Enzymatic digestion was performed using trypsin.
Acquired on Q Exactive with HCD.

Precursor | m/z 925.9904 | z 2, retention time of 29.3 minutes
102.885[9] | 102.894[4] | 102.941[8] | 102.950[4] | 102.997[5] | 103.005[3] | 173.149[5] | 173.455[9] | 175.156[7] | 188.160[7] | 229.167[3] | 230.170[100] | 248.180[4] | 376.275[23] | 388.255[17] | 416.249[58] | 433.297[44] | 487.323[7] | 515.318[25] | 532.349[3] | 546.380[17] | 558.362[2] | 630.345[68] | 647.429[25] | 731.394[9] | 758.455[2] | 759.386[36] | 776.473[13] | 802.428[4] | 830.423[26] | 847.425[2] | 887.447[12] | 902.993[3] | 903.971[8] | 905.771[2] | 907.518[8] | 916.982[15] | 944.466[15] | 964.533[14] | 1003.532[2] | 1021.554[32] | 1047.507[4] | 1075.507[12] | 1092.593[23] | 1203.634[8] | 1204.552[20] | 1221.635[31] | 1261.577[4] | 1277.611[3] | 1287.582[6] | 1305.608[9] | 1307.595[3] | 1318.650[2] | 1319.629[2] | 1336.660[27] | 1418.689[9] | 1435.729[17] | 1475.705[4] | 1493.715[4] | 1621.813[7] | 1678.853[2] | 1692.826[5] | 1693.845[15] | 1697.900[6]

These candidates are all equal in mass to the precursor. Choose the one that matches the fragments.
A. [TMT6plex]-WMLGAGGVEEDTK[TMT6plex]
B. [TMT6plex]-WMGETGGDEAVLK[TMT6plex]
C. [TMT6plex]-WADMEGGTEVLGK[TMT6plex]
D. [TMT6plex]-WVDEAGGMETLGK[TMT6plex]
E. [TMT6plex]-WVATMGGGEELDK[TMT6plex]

Option: D; peptide: [TMT6plex]-WVDEAGGMETLGK[TMT6plex]. The matched b and y ions number 4 for A, 4 for B, 8 for C, 24 for D and 6 for E.

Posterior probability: 0.99
Peak annotations: intact tag at 230.170 | y1+ at 376.275 | a1+ at 388.255 | b1+ at 416.249 | y2+ at 433.297 | a2+ at 487.323 | b2+ at 515.318 | y3+ at 546.380 | b3+ at 630.345 | y4+ at 647.429 | a4+ at 731.394 | y5-H2O+ at 758.455 | b4+ at 759.386 | y5+ at 776.473 | a5+ at 802.428 | b5+ at 830.423 | b6+ at 887.447 | y6+ at 907.518 | parent-H2O++ at 916.982 | b7+ at 944.466 | y7+ at 964.533 | y8+ at 1021.554 | a8+ at 1047.507 | b8+ at 1075.507 | y9+ at 1092.593 | y10-H2O+ at 1203.634 | b9+ at 1204.552 | y10+ at 1221.635 | a10+ at 1277.611 | b10-H2O+ at 1287.582 | b10+ at 1305.608 | y11-H2O+ at 1318.650 | y11-NH3+ at 1319.629 | y11+ at 1336.660 | b11+ at 1418.689 | y12+ at 1435.729 | b12+ at 1475.705